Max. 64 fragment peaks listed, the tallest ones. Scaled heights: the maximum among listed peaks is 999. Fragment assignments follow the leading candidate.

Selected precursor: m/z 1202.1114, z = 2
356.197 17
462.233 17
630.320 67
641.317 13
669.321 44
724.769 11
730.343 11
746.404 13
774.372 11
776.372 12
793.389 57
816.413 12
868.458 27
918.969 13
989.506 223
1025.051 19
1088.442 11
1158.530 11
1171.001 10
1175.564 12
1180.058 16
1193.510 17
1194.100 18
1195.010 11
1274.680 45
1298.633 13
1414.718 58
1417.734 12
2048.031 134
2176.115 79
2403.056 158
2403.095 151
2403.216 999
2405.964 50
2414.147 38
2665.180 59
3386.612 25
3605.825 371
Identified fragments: 462.233 (y(4)), 630.320 (y(6)), 793.389 (y(7)), 989.506 (y(9)), 1274.680 (y(12)), 2048.031 (y(19)), 2176.115 (y(20)), 356.197 (b(3)), 669.321 (b(6)), 1414.718 (b(13)), 776.372 (y(7)-NH3), 1298.633 (b(12)-NH3), 2403.216 (prec)
Hits:
  NLQPDTPYTVSVVPVYPATEGR [fairly confident, 90%]
Elemental formula: C108H167N27O35
Calculated monoisotopic mass: 2402.2118 Da
Error: -1.5 ppm
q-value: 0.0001
Residues whose order the peaks leave open: N1-L2, P4-T6, P7-V10, S11-V13, P14-V15, P17-A18, T19-R22

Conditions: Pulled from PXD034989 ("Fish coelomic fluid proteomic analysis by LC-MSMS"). Protein digestion was performed with trypsin. Instrument of acquisition: timsTOF Pro.